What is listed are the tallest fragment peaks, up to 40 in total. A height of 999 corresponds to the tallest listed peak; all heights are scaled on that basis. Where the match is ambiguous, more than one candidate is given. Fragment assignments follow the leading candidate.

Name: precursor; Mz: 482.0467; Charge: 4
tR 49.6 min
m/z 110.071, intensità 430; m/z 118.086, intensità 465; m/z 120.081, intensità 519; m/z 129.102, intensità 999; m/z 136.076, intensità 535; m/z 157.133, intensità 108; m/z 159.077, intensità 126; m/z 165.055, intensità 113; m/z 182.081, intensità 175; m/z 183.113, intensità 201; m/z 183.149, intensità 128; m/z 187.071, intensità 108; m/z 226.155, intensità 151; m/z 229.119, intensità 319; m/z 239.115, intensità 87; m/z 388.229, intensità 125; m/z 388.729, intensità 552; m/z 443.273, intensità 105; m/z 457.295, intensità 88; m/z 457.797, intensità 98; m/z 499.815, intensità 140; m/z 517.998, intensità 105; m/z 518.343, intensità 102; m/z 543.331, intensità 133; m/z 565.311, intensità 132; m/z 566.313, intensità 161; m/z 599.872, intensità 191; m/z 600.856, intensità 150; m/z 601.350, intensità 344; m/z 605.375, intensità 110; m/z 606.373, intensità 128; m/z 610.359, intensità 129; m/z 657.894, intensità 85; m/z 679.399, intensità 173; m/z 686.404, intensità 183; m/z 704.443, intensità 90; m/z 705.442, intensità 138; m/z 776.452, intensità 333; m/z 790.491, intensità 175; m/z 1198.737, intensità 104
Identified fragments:
118.09 y1
705.44 y14++
443.27 b8++
499.82 b9++
543.33 b10++
1198.74 b11
599.87 b11++
790.49 b15++
229.12 y2-H2O
610.36 int. PKGVVE
Top hit: KMQKKAVAISLPKGVVEV
Probability: 90%
PTMs: none; Monoisotopic mass: 1924.1543 Da; Backbone bonds with an ion: 7 of 17; Protein's organism: Homo sapiens; Observed mass: 1924.158 Da; Order not fixed by the main ion series: K1-K4, K5-A8, P12-V15, V16-E17

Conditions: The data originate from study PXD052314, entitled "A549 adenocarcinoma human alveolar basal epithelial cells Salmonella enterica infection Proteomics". Species in the dataset: Escherichia coli and Homo sapiens. The spectra come from peptides that were not subjected to protease digestion. Acquisition: HCD on Orbitrap Exploris 480.